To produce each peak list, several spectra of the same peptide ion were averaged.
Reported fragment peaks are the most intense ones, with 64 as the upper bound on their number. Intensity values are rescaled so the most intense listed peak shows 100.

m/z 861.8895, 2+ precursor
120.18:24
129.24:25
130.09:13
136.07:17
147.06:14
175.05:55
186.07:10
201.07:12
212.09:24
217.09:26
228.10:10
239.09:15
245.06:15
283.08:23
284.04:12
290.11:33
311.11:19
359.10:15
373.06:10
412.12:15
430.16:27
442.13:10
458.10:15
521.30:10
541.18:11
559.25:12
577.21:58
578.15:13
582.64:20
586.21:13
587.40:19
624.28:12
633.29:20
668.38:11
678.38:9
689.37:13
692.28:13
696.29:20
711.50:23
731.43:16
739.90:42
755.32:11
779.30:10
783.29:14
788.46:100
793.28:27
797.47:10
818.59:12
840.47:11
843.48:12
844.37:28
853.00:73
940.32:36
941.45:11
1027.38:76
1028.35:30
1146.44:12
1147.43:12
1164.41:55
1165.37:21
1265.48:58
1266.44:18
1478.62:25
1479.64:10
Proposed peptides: {"FPGGVTHSFTDSAEDR": "99%"}
Mods: none
Formula: C74H107N21O27
Explained intensity: 70%
Ions assigned: 175.05 -> y1, 217.09 -> a2, 245.06 -> b2, 290.11 -> y2, 359.10 -> b4, 430.16 -> a5, 458.10 -> b5, 541.18 -> b6-H2O, 559.25 -> b6, 577.21 -> y5, 578.15 -> y5 M+1, 582.64 -> y10++, 633.29 -> y11++, 668.38 -> a7, 678.38 -> b7-H2O, 692.28 -> y6, 696.29 -> b7, 711.50 -> y13++, 739.90 -> y14++, 755.32 -> a8, 783.29 -> b8, 788.46 -> y15++, 793.28 -> y7, 853.00 -> prec-H2O++, 940.32 -> y8, 941.45 -> y8 M+1, 1027.38 -> y9, 1028.35 -> y9 M+1, 1146.44 -> b11, 1164.41 -> y10, 1165.37 -> y10 M+1, 1265.48 -> y11, 1266.44 -> y11 M+1, 1478.62 -> y14, 1479.64 -> y14 M+1

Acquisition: The sample originates from Zea mays. Peptides were fragmented with HCD. Expect fragment mass errors of up to 0.5 m/z.